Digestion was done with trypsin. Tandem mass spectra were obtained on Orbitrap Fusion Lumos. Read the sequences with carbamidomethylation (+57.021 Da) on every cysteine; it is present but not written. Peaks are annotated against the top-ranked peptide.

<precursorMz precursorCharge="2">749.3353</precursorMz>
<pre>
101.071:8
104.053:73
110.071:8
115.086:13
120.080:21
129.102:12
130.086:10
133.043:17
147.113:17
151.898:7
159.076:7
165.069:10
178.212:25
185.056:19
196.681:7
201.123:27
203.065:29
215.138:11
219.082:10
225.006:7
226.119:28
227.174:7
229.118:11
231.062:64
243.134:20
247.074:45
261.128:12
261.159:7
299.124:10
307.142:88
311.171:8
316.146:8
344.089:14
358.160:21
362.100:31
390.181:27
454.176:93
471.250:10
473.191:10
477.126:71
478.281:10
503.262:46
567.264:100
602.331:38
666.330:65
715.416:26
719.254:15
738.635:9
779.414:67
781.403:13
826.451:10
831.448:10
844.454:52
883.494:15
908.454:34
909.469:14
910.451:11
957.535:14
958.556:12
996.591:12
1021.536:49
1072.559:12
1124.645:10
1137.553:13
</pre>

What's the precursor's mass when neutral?
Result 1496.656 Da; calc: (m/z − 1.00728) × 2.

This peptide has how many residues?
12 residues.

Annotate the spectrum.
- y1, 147.113
- y2, 307.142
- y3, 454.176
- y4, 567.264
- y5, 666.330
- y6, 779.414
- y7, 908.454
- y8, 1021.536
- b2, 231.062
- b3, 362.100
- b4, 477.126
- b6, 719.254
- y1-H2O, 129.102
- y1-NH3, 130.086
- y3-CH4SO, 390.181
- y4-CH4SO, 503.262
- y5-CH4SO, 602.331
- y6-CH4SO, 715.416
- y7-CH4SO, 844.454
- y8-CH4SO, 957.535
- b3-H2O, 344.089
- a2, 203.065
- internal DL-CO, 201.123
- internal LE-CO, 215.138
- internal DL, 229.118
- internal LE, 243.134
- internal DM, 247.074
- internal LM(ox), 261.128
- internal DLE, 358.160
- M immonium, 104.053
- C(cam) immonium, 133.043

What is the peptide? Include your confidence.
DDMDLELVLM(ox)CK
Probability: 0.99

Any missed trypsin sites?
None.

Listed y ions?
y1, y2, y3, y4, y5, y6, y7 and y8.